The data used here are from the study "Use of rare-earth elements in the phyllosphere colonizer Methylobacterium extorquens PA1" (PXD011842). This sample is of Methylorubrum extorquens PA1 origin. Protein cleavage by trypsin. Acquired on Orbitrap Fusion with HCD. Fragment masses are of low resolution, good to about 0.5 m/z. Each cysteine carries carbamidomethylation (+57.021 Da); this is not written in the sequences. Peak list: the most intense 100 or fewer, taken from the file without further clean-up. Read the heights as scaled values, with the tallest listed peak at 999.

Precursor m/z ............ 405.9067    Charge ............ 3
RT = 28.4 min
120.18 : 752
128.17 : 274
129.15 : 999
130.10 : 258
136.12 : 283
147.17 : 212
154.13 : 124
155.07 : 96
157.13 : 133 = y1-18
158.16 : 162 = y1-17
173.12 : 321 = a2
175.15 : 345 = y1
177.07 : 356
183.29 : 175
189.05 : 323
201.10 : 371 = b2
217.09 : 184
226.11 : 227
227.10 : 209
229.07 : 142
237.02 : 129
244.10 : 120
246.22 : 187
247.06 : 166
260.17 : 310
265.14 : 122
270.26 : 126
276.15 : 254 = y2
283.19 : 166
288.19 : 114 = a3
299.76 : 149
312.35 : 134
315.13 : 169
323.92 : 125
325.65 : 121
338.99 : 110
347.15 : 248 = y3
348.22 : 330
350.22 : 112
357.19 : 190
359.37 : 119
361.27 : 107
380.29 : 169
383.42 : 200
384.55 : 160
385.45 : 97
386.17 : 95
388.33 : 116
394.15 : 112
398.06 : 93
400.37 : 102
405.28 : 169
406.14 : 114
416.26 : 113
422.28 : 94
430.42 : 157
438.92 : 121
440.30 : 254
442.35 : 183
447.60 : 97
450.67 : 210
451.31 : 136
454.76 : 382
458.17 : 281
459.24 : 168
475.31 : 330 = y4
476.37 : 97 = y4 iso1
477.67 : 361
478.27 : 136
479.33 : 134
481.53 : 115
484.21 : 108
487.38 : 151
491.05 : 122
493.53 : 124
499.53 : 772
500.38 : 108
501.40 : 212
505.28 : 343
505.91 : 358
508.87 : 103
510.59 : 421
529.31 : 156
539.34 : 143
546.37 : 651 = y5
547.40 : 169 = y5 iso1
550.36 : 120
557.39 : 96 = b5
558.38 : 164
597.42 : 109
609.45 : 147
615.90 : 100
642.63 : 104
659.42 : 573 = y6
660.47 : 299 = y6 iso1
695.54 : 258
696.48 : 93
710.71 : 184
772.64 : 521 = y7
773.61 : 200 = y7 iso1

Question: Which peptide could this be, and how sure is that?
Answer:
- VTDKLLAQATR, firm

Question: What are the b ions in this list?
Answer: b2 and b5.